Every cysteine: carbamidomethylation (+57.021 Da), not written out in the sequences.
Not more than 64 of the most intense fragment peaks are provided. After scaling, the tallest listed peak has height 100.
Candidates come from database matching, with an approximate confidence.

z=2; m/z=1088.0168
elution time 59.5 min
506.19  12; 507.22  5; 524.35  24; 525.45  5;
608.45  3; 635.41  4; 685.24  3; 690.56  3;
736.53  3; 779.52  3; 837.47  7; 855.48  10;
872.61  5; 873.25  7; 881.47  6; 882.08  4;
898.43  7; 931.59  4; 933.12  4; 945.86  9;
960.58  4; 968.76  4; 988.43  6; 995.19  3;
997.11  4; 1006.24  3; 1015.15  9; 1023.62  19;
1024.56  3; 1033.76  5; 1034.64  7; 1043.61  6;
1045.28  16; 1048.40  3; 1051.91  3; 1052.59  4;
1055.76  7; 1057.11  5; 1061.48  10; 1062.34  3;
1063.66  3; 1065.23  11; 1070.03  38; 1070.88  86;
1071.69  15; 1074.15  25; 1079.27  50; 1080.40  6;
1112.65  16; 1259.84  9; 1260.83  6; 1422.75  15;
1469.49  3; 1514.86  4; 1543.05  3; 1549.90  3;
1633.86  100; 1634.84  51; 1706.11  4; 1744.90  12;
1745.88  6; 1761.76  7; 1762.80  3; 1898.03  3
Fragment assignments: 608.45 = y5; 837.47 = y7 +TQ; 968.76 = y8 +M; 1055.76 = y9 +S; 1112.65 = y10 +G; 1259.84 = y11 +F; 1422.75 = y12 +Y; 1633.86 = y14 +PN; 1761.76 = y15 +Q; 881.47 = y15++; 945.86 = y16++ +K; 995.19 = y17++ +V; 1023.62 = y18++ +G; 1063.66 = b9; 1744.90 = y15-NH3; 524.35 = b5-H2O; 898.43 = b8-H2O; 1549.90 = b14-H2O; 855.48 = b15-H2O++; 1898.03 = b17-H2O; 1079.27 = p-H2O++; 1260.83 = y11 iso1; 1634.84 = y14 iso1; 1745.88 = y15-NH3 iso1; 1762.80 = y15 iso1
Assignment: EGVKQPNYFGSMTQCSTLK, probability 0.99
Formula: C93H147N25O31S2; Monoisotopic mass: 2174.0136 Da; Intensity explained: 52%; Protein: Inositol-3-phosphate synthase (INO1, P11986); Position in protein: 98-116; Species: Saccharomyces cerevisiae; Stretches of unproven order: P6-N7, T13-Q14, C15-K19

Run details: The sample analysed here came from Saccharomyces cerevisiae. Sample details: material: daughter cells; treatment: alpha-factor synchronization; time: one cell cycle after G1 release; fraction: fraction 21. The proteins underwent trypsin digestion. The mass spectrometer was LTQ Orbitrap. The fragment scans are low resolution (about ±0.5 m/z).